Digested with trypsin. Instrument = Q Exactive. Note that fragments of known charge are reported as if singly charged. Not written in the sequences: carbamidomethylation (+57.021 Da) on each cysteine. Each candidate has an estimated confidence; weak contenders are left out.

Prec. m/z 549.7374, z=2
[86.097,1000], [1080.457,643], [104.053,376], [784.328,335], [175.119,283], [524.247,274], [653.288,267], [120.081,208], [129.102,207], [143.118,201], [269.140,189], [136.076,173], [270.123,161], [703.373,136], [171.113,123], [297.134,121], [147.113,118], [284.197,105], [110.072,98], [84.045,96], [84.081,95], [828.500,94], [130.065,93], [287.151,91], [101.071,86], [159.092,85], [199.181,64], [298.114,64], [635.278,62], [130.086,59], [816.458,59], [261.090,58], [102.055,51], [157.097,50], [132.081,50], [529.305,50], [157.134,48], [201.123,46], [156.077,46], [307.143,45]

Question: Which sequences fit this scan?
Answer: {"QWMESFDR": "99%"}

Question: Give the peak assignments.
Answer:
- imm(E-H2O), 84.05
- a1, 101.07
- imm(E), 102.06
- imm(M), 104.05
- imm(F), 120.08
- imm(W), 159.09
- y1, 175.12
- a2, 287.15
- b2-H2O, 297.13
- b2-NH3, 298.11
- y4, 524.25
- y5-H2O, 635.28
- y5, 653.29
- y6, 784.33